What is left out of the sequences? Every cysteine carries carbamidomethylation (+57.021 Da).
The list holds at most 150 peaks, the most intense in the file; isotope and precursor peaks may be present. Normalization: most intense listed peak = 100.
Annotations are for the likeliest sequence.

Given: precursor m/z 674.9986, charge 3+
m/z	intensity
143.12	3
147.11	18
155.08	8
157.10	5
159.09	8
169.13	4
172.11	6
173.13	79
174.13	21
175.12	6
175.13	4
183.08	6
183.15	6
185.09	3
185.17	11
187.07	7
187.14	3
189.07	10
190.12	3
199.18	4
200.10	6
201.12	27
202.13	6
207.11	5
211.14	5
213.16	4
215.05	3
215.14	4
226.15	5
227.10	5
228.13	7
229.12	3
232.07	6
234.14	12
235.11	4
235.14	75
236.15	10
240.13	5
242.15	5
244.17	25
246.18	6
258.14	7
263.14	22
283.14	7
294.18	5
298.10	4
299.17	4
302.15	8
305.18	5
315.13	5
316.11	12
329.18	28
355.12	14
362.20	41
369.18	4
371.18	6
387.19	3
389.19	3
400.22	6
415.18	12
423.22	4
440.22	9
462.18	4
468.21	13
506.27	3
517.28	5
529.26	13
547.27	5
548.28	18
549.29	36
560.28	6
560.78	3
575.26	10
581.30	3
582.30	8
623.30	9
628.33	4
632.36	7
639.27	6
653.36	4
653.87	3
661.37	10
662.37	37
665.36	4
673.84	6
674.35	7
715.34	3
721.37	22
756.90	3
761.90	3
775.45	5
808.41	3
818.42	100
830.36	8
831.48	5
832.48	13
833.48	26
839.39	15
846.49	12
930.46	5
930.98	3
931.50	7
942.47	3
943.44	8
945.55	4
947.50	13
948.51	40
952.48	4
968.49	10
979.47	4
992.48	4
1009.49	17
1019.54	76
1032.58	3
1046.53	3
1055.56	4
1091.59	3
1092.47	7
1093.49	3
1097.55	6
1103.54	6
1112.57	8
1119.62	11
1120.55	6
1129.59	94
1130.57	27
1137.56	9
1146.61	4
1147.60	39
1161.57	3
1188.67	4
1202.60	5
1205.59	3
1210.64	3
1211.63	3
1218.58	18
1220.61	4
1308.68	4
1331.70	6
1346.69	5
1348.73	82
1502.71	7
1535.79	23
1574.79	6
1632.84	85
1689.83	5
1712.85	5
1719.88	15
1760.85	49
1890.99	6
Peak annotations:
147.11,y1+
244.17,y2+
517.28,y4+
721.37,y6+
818.42,y7+
931.50,y8+
1046.53,y9+
1161.57,y10+
1218.58,y11+
1346.69,y12+
1574.79,y14+
1689.83,y15+
1760.85,y16+
930.46,y17++
263.14,b2+
1092.47,b10+
226.15,y2-H2O+
235.14,a2+
298.10,internal-ADE-H2O
316.11,internal-ADE
371.18,internal-CLP
400.22,internal-VKGD
415.18,internal-VADE
462.18,internal-PGFC
236.15,a2+ 13C
Best hit: YVADEVKGDDLPGFCLPK
Confidence: 99%
Modified residues: only the fixed ones; Precursor error: -1.4 ppm; Share of listed intensity explained: 23%; Bond coverage: 14 of 17; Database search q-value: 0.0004; Source protein: TOG domain-containing protein (NEMVEDRAFT_v1g168356, A7SAH1); Residues: 897-914; Organism: Nematostella vectensis; Neutral mass: 2021.974 Da; Residues the ladder does not order: E5-V6, G13-F14, C15-L16

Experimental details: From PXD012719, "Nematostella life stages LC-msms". The sample is from Nematostella vectensis. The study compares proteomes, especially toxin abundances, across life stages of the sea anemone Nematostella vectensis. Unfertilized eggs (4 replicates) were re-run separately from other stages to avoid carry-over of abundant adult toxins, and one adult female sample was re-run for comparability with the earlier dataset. Protease used: trypsin. Data acquired on Q Exactive. Fragments with a clear isotope pattern were recalculated as singly charged ions.